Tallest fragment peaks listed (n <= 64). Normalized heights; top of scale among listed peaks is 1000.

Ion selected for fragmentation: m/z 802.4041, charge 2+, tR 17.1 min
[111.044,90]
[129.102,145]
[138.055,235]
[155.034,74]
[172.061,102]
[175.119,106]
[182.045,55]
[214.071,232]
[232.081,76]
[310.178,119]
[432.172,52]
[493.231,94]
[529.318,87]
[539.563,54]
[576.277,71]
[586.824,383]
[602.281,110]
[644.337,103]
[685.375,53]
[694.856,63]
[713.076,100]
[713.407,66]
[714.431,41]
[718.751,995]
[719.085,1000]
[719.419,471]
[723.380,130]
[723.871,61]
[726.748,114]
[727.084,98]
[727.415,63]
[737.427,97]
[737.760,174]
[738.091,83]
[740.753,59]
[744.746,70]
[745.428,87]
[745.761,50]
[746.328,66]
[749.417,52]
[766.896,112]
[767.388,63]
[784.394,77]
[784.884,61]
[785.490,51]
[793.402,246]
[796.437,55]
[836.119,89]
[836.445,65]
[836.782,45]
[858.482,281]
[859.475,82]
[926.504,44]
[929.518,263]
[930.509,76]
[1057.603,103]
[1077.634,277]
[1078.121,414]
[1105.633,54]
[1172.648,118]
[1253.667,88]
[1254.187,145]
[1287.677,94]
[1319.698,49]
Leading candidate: ASGTN[Deamidated]DKAGSAQNLLR (99%)
Molecular formula: C64H110N22O26; Monoisotopic mass: 1602.7962 Da; Explained intensity: 25%; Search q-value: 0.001; Source protein: L-glutamate gamma-semialdehyde dehydrogenase (Celly_0635, F0RB68); Residues: 504-519; Taxon: Cellulophaga lytica; Neutral mass: 1602.794 Da
Labelled peaks:
586.824	y(11)++
858.482	y(8)
929.518	y(9)
793.402	prec-H2O++
723.380	y(14)++
1172.648	y(11)
766.896	y(15)++
175.119	y(1)
644.337	y(12)++
1057.603	y(10)
1287.677	y(12)
529.318	y(10)++
746.328	b(8)
694.856	y(13)++
432.172	b(5)
714.431	y(6)

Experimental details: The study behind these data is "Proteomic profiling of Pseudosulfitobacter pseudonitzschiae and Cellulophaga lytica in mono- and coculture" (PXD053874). The study's record names Cellulophaga lytica and Pseudosulfitobacter pseudonitzschiae. Enzyme: trypsin. The fragmentation method was HCD, and the measurements were made on Orbitrap Exploris 480.